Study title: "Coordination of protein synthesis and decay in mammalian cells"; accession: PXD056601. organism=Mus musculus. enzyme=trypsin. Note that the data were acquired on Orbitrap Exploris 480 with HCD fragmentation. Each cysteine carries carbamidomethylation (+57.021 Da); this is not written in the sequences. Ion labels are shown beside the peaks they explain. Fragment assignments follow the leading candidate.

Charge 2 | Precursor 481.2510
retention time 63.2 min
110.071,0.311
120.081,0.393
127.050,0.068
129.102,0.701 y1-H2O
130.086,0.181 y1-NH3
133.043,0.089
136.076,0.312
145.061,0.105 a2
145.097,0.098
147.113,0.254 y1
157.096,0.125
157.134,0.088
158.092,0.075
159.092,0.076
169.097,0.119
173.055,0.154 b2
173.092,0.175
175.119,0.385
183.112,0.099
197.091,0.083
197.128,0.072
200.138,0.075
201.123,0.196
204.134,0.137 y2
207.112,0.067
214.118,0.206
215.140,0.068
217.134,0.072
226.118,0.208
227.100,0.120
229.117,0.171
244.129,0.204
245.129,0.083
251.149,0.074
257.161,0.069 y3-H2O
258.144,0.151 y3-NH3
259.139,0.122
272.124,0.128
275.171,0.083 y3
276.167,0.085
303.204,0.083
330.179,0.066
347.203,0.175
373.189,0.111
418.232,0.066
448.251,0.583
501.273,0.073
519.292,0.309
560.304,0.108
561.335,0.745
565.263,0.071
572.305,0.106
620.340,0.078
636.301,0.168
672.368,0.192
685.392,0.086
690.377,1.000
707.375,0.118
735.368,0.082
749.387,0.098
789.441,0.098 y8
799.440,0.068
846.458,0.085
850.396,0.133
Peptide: DGKSLDAAGK
Probability: 0.90
Runners-up: none found
Modified residues: none
Chemical formula: C39H68N12O16
Calculated mass: 960.4876 Da
Precursor mass error: -0.2 ppm
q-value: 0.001
Species: Mus musculus
Measured neutral mass: 960.487 Da
Residues whose order the peaks leave open: D1-G2, K3-A7